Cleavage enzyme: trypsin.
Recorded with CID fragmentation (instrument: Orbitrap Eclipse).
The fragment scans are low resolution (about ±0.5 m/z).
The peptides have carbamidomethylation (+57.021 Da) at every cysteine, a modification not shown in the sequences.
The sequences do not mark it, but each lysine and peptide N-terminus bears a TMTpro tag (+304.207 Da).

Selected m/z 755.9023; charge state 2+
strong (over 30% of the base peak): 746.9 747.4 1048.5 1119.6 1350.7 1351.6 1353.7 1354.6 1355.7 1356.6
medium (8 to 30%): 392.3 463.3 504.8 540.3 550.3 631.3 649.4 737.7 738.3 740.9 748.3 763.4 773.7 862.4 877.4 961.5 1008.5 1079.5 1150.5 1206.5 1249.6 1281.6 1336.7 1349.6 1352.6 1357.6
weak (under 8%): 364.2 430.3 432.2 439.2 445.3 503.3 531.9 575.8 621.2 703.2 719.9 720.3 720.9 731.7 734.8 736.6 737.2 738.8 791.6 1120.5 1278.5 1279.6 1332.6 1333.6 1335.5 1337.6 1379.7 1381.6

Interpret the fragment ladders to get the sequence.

Precursor: m/z 755.9023; charge: 2+; neutral mass: 1509.790 Da.

Start at 19.018 (water plus a proton) and follow the y series from the C-terminus:
y ion 432.2: +413.2 = unidentified residues
y ion 503.3: +71.1 = A
y ion 748.3: +245.0 = possibly M + N (order not shown)
y ion 862.4: +114.1 = N
y ion 961.5: +99.1 = V
y ion 1048.5: +87.0 = S
y ion 1119.6: +71.1 = A
Whole peptide (MH+) minus the last y ion: 391.2 = S with the terminal +304.21

b-ion ladder, read starting at the N-terminus, from a single proton (1.007):
b1 392.3: +391.3 = S with the terminal +304.21
b2 463.3: +71.0 = A
b3 550.3: +87.0 = S
b4 649.4: +99.1 = V
b5 763.4: +114.0 = N
b ion 877.4: +114.0 = maybe N, or G + G
b ion 1008.5: +131.1 = M
b ion 1079.5: +71.0 = A
b ion 1150.5: +71.0 = A
b ion 1249.6: +99.1 = V
b ion 1336.7: +87.1 = S
From: last b ion; to: whole peptide (MH+ - H2O); difference: 156.1 = R

Together the steps give SASVN[114.0]MAAVSR, with each open stretch written as its mass.

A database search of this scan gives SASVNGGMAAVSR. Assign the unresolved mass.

GG accounts for the 114.0 gap (calc. 114.043).
The whole peptide comes to 1509.789 Da, against 1509.790 measured.

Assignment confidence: very strong
Assignments: precursor-H2O(2+) (746.9), y11 (1048.5), y12 (1119.6), y9 (862.4), b1 (392.3), b12 (1336.7), b10 (1150.5), b4 (649.4), y8 (748.3), y10 (961.5), b8 (1008.5), b2 (463.3), b3 (550.3), b11 (1249.6), b9 (1079.5), b7 (877.4), b4-H2O (631.3), b5 (763.4), y12 isotope (1120.5), b12 isotope (1337.6), y5 (503.3), a1 (364.2), b2-H2O (445.3), y4 (432.2)